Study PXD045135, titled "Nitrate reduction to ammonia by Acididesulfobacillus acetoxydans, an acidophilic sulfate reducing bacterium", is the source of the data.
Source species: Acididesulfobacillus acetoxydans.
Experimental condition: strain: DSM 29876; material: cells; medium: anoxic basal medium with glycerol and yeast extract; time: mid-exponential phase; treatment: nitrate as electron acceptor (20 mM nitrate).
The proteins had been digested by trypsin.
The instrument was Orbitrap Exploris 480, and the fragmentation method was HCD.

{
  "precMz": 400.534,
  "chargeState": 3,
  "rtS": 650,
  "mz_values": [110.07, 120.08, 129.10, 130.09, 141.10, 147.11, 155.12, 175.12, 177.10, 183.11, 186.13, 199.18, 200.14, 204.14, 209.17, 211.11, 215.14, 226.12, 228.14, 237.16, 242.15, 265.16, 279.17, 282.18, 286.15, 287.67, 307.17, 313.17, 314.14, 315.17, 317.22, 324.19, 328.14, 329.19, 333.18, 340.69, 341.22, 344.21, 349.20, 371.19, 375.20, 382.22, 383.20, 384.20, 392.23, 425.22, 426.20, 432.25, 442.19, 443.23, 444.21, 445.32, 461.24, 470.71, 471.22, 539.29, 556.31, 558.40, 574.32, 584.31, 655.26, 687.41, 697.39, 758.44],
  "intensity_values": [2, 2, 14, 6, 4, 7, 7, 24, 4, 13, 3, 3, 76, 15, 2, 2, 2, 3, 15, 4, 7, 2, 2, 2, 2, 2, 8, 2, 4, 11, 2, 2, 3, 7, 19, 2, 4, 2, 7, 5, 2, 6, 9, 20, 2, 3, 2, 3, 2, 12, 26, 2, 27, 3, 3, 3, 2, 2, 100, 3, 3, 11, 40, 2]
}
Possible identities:
1. DMRDHLN[Deamidated]GIK	0.60
2. other	0.40
Peaks accounted for:
- y1, 147.11
- y3, 317.22
- y4, 432.25
- b5, 655.26
- b5^2, 328.14
- b7^2, 442.19
- b8^2, 470.71
- y1-H2O, 129.10
- y1-NH3, 130.09
- immonium H, 110.07